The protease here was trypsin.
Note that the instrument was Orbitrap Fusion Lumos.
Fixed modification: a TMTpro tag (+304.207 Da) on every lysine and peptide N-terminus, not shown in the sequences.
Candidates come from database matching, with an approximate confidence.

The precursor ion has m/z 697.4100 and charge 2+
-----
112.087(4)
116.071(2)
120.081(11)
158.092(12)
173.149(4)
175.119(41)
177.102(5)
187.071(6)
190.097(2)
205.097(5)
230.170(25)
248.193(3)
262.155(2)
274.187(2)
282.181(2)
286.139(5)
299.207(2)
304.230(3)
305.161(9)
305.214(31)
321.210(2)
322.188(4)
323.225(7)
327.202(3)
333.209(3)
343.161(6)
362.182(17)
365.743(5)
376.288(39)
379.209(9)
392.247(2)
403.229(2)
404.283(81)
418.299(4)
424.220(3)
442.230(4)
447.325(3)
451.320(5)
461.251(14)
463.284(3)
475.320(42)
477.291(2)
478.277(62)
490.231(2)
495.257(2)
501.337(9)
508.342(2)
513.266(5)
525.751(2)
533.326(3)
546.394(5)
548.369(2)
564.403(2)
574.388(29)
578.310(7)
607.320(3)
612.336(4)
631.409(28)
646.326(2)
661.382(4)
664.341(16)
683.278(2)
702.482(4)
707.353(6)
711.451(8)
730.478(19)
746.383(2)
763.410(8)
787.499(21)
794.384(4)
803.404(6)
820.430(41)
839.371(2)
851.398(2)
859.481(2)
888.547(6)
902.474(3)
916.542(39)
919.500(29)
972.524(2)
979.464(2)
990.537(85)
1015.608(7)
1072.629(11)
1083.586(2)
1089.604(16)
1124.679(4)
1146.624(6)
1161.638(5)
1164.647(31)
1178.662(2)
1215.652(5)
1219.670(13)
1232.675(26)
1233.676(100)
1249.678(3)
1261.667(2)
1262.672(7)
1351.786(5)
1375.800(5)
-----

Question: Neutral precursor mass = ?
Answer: Subtract 1.00728 from the m/z and multiply the result by 2: 1392.805 Da.

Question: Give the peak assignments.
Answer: 112.09: R-NH3 immonium; 120.08: F immonium; 158.09: y1-NH3+; 175.12: y1+; 177.10: int(GF-CO); 187.07: int(GE); 205.10: int(GF); 286.14: int(VGE); 305.16: y2-NH3+; 305.21: tag ion; 322.19: y2+; 327.20: int(AVGV); 343.16: int(GVGE); 362.18: y3-NH3+; 376.29: a1+; 379.21: y3+; 404.28: b1+; 447.33: a2+; 461.25: y4-NH3+; 475.32: b2+; 478.28: y4+; 546.39: a3+; 574.39: b3+; 607.32: y5+; 631.41: b4+; 646.33: y6-H2O+; 664.34: y6+; 702.48: a5+; 730.48: b5+; 746.38: y7-NH3+; 763.41: y7+; 787.50: b6+; 803.40: y8-NH3+; 820.43: y8+; 888.55: a7+; 902.47: y9-NH3+; 916.54: b7+; 919.50: y9+; 972.52: y10-H2O+; 990.54: y10+; 1015.61: b8+; 1072.63: b9+

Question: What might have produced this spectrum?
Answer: {"VAVGVGEVGFR": "confident"}